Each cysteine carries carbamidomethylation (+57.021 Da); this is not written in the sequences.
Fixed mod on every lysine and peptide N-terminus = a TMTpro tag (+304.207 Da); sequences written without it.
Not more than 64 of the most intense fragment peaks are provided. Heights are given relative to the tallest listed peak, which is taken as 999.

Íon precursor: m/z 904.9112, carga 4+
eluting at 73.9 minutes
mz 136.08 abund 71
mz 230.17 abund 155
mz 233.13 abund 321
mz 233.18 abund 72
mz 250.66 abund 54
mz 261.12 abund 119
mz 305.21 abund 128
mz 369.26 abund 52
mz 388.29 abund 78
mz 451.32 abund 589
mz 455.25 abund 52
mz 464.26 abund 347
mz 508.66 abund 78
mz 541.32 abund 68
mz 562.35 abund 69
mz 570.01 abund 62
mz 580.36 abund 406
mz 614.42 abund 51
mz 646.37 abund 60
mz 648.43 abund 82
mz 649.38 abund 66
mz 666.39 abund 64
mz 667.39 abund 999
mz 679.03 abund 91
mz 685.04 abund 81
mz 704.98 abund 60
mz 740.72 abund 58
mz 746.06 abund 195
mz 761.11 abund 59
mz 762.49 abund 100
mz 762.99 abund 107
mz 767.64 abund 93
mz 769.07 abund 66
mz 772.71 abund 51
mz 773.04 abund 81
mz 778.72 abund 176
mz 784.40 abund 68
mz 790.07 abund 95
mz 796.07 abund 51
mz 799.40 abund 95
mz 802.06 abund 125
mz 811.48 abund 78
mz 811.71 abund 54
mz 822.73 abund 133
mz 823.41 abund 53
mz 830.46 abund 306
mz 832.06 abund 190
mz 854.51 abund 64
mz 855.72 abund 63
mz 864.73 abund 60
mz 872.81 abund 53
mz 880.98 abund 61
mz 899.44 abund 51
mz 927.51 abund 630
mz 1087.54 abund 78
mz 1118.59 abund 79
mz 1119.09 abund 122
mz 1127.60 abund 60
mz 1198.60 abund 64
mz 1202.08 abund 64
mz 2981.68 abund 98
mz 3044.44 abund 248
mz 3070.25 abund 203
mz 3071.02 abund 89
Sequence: KKGS(ph)LDS(ph)DNDDS(ph)DCPYSEK
Conf.: high
Chemical formula: C118[13C]28H237N28[15N]8O60P3S | Precursor mass error: -2.2 ppm | Bond coverage: 8 of 18 | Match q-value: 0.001 | Protein match: Electrogenic sodium bicarbonate cotransporter 1 (Slc4a4, O88343) | Residues: 1023-1041 | Observed mass: 3615.616 Da | Residues the ladder does not order: K2-D6, S7-D13
Labelled peaks: {"136.08": "imm. Y", "233.13": "PY-CO internal", "261.12": "PY internal", "305.21": "whole tag", "369.26": "b1++", "451.32": "y1+", "455.25": "y5-H2O++", "464.26": "y5++", "541.32": "b6+++", "562.35": "y2-H2O+", "580.36": "y2+", "648.43": "b4-H3PO4++", "649.38": "y3-H2O+", "667.39": "y3+", "704.98": "b5-H3PO4++", "762.49": "b6-H3PO4++", "762.99": "b6-H3PO4++ isotope", "811.48": "b6++", "830.46": "y4+", "927.51": "y5+", "1087.54": "y6+"}

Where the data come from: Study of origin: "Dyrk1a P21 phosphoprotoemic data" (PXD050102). Organism: Mus musculus. Recorded for this sample: material: whole brain; time: postnatal day 21; extract: phosphopeptide immunoaffinity enrichment. Proteolysis: trypsin. Setup: Orbitrap Fusion, HCD.